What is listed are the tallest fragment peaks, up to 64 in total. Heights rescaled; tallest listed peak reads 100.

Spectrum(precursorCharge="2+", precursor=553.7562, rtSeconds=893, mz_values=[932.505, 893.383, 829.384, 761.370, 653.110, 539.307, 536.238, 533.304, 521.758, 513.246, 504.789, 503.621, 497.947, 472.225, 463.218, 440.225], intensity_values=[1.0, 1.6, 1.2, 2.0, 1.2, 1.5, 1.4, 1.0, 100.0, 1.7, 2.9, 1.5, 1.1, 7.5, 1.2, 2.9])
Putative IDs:
  GRYSRSAM(+15.99)Y [0.90]
PTMs: oxidation on M8
Calculated mass: 1105.4975 Da
Precursor error: +0.3 ppm
Cleavages seen: 2 of 8
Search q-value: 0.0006
From protein: Large ribosomal subunit protein eL6 (RPL6, Q02878)
Protein's organism: Homo sapiens
Stretches of unproven order: G1-R2, Y3-M8
Ions assigned: 463.218 (b8++); 521.758 (prec-CH4SO++); 761.370 (b7-NH3+); 829.384 (y7-CH4SO+); 893.383 (y7+)

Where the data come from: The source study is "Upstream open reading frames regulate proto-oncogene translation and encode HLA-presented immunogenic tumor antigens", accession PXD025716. This sample is of Homo sapiens origin. Immunopeptidome study searching for HLA class I ligands derived from upstream open reading frames (uORFs) in malignant and benign tissues to find tumor-associated antigens. This deposit holds only benign CD34-enriched hematopoietic progenitor cells from five donors, each measured in 3 to 5 technical replicate injections. The sample: material: CD34-enriched hematopoietic progenitor cells from mobilized blood; clinical group: benign (no hematological malignancy); extract: HLA class I peptides (W6/32 immunoaffinity); method: nano-LC-MS/MS, Orbitrap Fusion Lumos, CID, positive. The peptides under study were measured in the absence of a protease digestion step. The experiment used CID for fragmentation.